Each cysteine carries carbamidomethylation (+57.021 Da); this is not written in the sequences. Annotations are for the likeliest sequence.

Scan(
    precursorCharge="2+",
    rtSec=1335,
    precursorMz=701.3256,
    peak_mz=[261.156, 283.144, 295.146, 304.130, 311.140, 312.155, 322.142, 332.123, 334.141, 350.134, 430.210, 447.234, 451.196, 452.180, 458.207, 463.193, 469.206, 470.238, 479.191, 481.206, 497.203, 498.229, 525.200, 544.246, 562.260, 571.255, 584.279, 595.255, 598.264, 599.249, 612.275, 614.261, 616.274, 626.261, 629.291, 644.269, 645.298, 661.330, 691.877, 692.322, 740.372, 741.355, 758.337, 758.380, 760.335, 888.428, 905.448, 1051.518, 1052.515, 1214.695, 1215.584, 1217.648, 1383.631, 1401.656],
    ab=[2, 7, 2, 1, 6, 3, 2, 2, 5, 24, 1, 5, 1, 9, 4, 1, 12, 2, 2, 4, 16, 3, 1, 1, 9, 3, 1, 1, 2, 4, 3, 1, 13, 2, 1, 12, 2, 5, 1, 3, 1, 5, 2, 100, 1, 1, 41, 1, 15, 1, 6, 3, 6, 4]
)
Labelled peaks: y2 +NK at 261.16; y3 +W at 447.23; y4 +D at 562.26; y5 +V at 661.33; y6 +P at 758.38; y7 +F at 905.45; y8 +F at 1052.52; y9 +Y at 1215.58; b3 +GEY at 350.13; b4 +F at 497.20; b5 +F at 644.27; y3-NH3 at 430.21; y4-H2O at 544.25; y6-H2O at 740.37; y6-NH3 at 741.36; y7-NH3 at 888.43; b3-H2O at 332.12; b4-H2O at 479.19; b5-H2O at 626.26; a3 at 322.14; a4 at 469.21; a5 at 616.27; p-H2O 2+ at 692.32; internal-YF-CO at 283.14; internal-FF at 295.15; internal-YF at 311.14; internal-PVD at 312.16; internal-YFF at 458.21; internal-PVDWN at 612.28
First choice: GEYFFPVDWNK, 99%
Chemical formula: C69H88N14O18; Calculated mass: 1400.6401 Da; Precursor mass error: -2.5 ppm; Share of listed intensity explained: 83%; Bonds covered: 8 of 10; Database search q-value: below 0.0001; Protein: Glycoside hydrolase family 2 sugar binding (Amuc_0290, B2UMS6); Residues: 657-667; Protein's organism: Akkermansia muciniphila

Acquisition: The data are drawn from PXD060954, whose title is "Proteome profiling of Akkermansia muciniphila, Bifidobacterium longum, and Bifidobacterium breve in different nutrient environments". Species: Akkermansia muciniphila ATCC BAA-835. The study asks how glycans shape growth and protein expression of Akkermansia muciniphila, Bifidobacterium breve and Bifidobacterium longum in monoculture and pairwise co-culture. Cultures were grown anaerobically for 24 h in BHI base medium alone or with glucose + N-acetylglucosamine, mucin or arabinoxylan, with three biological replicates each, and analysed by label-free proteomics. The digestion used trypsin. Run on timsTOF Pro.